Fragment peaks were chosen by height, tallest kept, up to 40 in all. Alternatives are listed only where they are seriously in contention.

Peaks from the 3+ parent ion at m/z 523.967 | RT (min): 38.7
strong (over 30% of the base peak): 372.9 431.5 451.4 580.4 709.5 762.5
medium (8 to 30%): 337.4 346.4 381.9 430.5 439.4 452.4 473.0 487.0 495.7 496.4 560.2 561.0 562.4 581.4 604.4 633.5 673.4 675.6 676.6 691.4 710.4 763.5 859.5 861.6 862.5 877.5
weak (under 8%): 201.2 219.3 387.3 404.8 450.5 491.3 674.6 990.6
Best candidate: [+304.2054]-DAISAVEEK[+304.2054]
Probability: 99%
Lower-ranked matches: nothing close
Modifications: an iTRAQ 8-plex tag on the N-terminus and an iTRAQ 8-plex tag on K9; Elemental formula: C54[13C]14H116N16[15N]2O23; Calculated monoisotopic mass: 1568.8871 Da; Bonds covered: 7 of 8; Protein: KIF-binding protein (Kifbp, Q4G074); Residues: 368-376; Order not fixed by the main ion series: D1-A2
What each peak is:
b4-H2O^2	337.4
b4^2	346.4
b5-H2O^2	372.9
b5^2	381.9
y4^2	404.8
b6^2	431.5
y1	451.4
y1 isotope	452.4
b7-H2O^2	487.0
b2	491.3
b7^2	495.7
y2-H2O	562.4
y2	580.4
y2 isotope	581.4
b3	604.4
b4-H2O	673.4
b4	691.4
y3	709.5
y3 isotope	710.4
b5	762.5
b5 isotope	763.5
b6	861.6
b6 isotope	862.5
b7	990.6

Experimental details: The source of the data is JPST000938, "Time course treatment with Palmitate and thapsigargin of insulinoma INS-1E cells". Sample from Rattus rattus. Experimental condition: material: INS-1E insulinoma cells; strain: INS-1E. Cleaved with trypsin. Spectra were acquired by CID fragmentation; the instrument was LTQ Orbitrap Velos. Fragment m/z values are accurate only to about 0.5.